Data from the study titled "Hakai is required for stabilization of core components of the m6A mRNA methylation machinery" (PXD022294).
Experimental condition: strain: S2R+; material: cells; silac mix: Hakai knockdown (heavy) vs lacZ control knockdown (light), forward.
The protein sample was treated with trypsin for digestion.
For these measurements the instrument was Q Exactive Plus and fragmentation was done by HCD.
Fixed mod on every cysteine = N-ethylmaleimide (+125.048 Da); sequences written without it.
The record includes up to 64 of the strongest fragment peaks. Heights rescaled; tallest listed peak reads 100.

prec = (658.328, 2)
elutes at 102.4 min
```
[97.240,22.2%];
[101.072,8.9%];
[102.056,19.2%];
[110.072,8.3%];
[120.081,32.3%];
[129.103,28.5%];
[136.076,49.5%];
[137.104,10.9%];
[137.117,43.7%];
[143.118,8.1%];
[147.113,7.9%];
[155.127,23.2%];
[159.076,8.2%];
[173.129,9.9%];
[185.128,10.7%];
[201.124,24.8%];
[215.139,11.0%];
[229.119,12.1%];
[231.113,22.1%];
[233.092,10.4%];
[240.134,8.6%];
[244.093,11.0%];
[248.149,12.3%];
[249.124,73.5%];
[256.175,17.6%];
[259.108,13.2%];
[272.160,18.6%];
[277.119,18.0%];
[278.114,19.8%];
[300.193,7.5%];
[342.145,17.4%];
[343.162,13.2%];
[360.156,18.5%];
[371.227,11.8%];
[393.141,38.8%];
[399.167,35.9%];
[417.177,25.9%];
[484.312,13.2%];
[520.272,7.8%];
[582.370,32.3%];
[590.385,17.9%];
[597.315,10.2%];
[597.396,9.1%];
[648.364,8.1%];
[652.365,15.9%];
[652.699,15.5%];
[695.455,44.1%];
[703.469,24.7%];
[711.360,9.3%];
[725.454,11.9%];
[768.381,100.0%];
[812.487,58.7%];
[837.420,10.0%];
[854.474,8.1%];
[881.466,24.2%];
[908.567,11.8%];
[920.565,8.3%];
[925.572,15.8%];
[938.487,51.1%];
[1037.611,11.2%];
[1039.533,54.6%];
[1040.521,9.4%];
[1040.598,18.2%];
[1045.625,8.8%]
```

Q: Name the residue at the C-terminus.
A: Lysine (K)

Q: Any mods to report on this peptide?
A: Yes. Modification list: a heavy SILAC label on K11.

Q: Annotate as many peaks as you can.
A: {"155.127": "y1", "256.175": "y2", "597.315": "y4", "711.360": "y5", "768.381": "y6", "881.466": "y7", "938.487": "y8", "1039.533": "y9", "520.272": "y9²⁺", "277.119": "b2", "137.117": "y1-H2O", "259.108": "b2-H2O", "360.156": "b3-H2O", "417.177": "b4-H2O", "102.056": "a1", "249.124": "a2", "272.160": "internal TGL", "120.081": "immonium F"}

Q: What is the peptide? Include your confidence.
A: {"EFTGLGNCLTK[Label:13C(6)15N(2)]": "99%"}

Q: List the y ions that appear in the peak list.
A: y1, y2, y4, y5, y6, y7, y8 and y9.

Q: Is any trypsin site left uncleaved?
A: The peptide contains none.

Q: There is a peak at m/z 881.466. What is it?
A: m/z 881.466 corresponds to y7, i.e. the last 7 residues (LGNCLTK), charge 1+.